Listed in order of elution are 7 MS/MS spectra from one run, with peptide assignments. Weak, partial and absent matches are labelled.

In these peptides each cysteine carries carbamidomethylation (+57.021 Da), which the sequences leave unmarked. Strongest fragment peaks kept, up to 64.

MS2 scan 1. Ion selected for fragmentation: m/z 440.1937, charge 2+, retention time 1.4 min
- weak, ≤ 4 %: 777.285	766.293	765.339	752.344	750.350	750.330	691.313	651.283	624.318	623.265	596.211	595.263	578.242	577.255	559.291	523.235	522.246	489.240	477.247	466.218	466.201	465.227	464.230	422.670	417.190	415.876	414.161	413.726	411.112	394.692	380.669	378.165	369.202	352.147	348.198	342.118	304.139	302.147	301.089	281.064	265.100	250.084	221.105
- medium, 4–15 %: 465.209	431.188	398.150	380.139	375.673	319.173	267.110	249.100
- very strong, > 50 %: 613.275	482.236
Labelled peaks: 249.100 is b2-18, 267.110 is b2, 302.147 is y3-17, 319.173 is y3, 375.673 is y6(2+), 380.139 is b3-18, 398.150 is b3, 431.188 is precursor-18(2+), 464.230 is y4-18, 465.209 is y4-17, 482.236 is y4, 595.263 is y5-18, 613.275 is y5, 750.330 is y6
Sequence: EHMYSGR
Posterior probability: 0.85
Next best: none

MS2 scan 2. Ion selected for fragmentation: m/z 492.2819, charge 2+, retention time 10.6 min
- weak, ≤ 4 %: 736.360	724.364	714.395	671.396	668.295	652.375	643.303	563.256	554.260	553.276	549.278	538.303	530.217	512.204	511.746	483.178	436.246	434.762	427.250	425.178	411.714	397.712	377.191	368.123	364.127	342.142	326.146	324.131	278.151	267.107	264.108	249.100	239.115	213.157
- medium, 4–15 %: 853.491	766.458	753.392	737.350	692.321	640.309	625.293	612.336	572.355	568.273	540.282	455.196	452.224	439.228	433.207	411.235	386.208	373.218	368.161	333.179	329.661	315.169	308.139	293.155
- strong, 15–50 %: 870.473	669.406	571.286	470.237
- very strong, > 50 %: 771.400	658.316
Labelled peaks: -
Sequence: no peptide assigned

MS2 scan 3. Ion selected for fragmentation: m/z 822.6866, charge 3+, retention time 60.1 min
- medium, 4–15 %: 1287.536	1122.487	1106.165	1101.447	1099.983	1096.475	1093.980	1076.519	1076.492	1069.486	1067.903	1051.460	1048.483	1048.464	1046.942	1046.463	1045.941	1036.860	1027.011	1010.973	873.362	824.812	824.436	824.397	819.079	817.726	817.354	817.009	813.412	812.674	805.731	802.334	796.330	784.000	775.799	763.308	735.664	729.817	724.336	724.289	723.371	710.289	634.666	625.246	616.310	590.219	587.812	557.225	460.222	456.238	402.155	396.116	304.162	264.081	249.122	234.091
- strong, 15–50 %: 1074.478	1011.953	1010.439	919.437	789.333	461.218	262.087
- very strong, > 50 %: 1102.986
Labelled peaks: -
Sequence: none found

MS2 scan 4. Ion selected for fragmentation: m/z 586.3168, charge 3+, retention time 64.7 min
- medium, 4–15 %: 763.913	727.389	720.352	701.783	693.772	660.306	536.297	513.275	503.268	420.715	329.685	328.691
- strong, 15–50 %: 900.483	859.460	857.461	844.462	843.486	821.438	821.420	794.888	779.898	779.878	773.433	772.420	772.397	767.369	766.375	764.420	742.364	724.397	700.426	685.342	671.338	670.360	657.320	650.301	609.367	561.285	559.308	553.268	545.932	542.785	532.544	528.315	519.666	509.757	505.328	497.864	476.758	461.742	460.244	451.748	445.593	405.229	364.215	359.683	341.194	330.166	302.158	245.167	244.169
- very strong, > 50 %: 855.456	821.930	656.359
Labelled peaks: -
Sequence: no reliable match
Several fragments fit a peptide of similar m/z: IDDLRLEPFPVSEPK [z=3] - 460.244 is y4, 559.308 is y5, 656.359 is y6, 855.456 is b7, 900.483 is y8

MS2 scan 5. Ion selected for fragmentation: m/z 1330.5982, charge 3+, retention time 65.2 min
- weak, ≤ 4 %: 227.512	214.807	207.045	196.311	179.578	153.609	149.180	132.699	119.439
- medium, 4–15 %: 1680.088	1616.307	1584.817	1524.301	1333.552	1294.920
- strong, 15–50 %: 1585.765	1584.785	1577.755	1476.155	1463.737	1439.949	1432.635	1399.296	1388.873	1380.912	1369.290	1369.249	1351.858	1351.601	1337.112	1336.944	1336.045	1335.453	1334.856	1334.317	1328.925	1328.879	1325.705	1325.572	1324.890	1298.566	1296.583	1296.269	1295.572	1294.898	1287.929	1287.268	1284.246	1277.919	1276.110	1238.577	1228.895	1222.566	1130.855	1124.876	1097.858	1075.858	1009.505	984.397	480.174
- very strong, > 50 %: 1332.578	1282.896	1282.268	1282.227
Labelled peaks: -
Sequence: none found

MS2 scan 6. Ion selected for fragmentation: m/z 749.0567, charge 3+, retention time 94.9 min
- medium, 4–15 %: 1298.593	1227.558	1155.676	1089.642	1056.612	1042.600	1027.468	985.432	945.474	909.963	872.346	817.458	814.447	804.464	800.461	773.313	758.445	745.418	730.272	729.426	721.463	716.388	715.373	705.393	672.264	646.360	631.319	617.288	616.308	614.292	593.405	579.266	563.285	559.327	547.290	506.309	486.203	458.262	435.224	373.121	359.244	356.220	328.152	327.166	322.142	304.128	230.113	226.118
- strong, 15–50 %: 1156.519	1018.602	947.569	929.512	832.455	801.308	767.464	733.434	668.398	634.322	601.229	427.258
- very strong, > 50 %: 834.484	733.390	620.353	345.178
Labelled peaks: -
Sequence: not identified

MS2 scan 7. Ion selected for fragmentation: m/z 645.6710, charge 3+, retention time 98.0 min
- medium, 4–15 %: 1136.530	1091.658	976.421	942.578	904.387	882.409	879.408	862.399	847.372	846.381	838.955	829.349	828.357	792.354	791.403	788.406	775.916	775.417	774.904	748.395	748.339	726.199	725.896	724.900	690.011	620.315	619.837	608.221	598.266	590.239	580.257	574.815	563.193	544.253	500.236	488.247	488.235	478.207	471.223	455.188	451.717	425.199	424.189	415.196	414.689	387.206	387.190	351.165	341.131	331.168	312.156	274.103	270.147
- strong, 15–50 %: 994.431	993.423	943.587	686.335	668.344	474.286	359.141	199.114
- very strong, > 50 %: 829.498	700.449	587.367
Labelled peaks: -
Sequence: unknown

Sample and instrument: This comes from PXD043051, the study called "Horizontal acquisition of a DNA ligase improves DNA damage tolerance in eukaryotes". The material is from Adineta vaga. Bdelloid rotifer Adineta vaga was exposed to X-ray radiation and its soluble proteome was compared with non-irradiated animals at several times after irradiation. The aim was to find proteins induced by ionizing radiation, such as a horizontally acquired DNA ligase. Conditions of this sample: material: whole animal soluble protein extract. Digestion of the proteins employed trypsin. Acquired on timsTOF Pro.